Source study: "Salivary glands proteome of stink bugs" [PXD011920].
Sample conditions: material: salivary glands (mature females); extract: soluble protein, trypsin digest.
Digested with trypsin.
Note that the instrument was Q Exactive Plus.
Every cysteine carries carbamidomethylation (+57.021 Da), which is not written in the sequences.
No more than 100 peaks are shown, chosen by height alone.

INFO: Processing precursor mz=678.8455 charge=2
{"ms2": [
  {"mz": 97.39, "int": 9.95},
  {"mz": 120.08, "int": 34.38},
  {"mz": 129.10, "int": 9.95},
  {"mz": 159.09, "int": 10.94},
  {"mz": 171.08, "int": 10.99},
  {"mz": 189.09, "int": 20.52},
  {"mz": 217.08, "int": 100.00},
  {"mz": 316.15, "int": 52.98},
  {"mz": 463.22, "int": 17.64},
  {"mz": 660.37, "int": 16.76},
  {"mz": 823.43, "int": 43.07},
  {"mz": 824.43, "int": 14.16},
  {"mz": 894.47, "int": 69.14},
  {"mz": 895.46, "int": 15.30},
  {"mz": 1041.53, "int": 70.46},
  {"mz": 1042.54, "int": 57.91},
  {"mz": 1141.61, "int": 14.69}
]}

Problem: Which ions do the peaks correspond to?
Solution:
y5: 660.37
y6: 823.43
y7: 894.47
y8: 1041.53
b2: 217.08
b3: 316.15
b4: 463.22
y1-H2O: 129.10
a2: 189.09
Imm-F: 120.08
Imm-W: 159.09
y6 isotope: 824.43
y8 isotope: 1042.54

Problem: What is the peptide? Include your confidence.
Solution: {"TDVFAYIDWVK": "99%"}

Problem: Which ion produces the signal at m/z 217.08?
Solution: m/z: 217.08 | Ion: b2 | Description: the first 2 residues (TD), charge 1+

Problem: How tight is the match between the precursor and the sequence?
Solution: Calculated m/z: 678.8454; error: +0.2 ppm.

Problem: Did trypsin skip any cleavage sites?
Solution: Zero missed sites.

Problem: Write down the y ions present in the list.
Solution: y5, y6, y7 and y8.